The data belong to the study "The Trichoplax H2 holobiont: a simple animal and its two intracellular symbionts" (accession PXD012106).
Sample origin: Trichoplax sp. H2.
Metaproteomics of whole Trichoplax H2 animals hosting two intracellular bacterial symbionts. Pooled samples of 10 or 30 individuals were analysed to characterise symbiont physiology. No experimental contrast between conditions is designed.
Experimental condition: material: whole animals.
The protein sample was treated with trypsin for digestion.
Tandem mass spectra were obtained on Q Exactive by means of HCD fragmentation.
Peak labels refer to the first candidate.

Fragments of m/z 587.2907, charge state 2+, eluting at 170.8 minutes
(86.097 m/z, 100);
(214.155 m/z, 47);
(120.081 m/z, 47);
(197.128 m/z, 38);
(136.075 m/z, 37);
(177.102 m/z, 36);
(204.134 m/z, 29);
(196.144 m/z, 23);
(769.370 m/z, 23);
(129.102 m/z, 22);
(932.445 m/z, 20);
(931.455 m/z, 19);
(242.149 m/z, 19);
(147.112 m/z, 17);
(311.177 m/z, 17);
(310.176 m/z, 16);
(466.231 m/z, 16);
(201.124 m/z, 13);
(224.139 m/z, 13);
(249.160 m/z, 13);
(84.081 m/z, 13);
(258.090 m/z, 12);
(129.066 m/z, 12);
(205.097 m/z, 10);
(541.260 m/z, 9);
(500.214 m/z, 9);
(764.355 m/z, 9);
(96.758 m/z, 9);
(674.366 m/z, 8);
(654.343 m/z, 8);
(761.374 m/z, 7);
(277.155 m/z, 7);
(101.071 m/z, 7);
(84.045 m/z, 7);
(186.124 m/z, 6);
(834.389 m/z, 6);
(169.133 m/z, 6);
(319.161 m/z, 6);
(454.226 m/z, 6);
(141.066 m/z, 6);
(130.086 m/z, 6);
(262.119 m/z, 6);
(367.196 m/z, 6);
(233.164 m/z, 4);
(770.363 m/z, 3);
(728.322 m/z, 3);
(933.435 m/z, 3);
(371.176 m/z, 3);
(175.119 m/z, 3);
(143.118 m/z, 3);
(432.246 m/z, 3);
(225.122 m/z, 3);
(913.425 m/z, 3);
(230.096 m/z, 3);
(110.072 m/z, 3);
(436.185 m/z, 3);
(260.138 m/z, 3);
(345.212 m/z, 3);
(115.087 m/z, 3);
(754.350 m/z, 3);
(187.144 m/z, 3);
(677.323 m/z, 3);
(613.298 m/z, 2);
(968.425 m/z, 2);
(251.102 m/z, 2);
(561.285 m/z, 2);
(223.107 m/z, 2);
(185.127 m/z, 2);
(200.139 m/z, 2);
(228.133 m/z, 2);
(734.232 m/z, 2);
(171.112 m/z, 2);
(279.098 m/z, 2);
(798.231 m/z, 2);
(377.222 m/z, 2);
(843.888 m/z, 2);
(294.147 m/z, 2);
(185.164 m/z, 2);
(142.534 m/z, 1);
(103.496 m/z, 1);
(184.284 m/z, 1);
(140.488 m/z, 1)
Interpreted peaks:
y1	147.112
y2	204.134
y3	367.196
y4	454.226
y5	541.260
y6	654.343
y7	769.370
b2	129.066
b3	242.149
y1-H2O	129.102
y1-NH3	130.086
y2-H2O	186.124
y6-NH3^2	319.161
b3-H2O	224.139
a2	101.071
a3	214.155
int(GL-CO)	143.118
int(GL)	171.112
int(LS)	201.124
int(SY-CO)	223.107
int(LY-CO)	249.160
int(SY)	251.102
int(LY)	277.155
int(YD)	279.098
imm K-NH3	84.081
imm L/I	86.097
imm Y	136.075
Assignment: AGLYDLSSYGK
Estimated confidence: secure, 99%
Error: -3.8 ppm
Backbone bonds with an ion: 9 of 10
Neutral mass: 1172.567 Da
Further peaks fit a co-eluting peptide: GFGFSLQC[+57.0215]EK, charge 2, m/z 586.78; its peaks: b2 205.097, b3 262.119, y3 436.185, y5 677.323, y6 764.355